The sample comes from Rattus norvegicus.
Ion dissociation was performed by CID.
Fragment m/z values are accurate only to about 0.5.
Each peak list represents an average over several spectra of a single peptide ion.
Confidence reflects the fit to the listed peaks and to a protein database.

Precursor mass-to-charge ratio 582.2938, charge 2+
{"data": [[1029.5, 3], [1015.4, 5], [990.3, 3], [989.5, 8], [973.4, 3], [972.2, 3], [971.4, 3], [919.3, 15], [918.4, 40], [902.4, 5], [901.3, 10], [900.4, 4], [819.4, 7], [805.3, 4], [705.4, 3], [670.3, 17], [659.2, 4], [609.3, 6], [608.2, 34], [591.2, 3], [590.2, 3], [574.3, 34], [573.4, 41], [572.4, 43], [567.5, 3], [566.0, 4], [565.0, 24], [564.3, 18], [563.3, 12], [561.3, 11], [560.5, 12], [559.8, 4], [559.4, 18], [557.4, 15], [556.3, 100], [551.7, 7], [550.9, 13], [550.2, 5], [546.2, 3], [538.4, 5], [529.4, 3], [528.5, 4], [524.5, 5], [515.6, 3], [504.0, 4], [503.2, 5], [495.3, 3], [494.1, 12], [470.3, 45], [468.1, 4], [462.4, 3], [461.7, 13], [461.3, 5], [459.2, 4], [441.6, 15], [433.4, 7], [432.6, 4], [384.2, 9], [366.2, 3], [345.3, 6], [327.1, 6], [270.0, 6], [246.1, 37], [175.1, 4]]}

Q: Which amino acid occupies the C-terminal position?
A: That is arginine (R).

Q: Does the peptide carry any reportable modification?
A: Yes, it carries cyclisation to pyroglutamate on Q1.

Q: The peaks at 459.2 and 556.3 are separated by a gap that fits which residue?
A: Spacing 97.1 -> proline (P), residue mass 97.1.

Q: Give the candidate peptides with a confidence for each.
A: {"Q[Gln->pyro-Glu]LGPDNPNVAR": "99%"}

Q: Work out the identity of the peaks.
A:
175.1: y1
246.1: y2
345.3: y3
384.2: y7-H2O^2
441.6: y8^2
459.2: y4
470.3: y9^2
494.1: b5
495.3: b5 isotope
556.3: y5
557.4: y5 isotope
590.2: b6-H2O
591.2: b6-NH3
608.2: b6
609.3: b6 isotope
670.3: y6
705.4: b7
819.4: b8
900.4: b9-H2O
901.3: b9-NH3
902.4: b9-NH3 isotope
918.4: b9
919.3: b9 isotope
971.4: b10-H2O
989.5: b10

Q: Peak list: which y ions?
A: y1, y2, y3, y4, y5, y6, y8 and y9.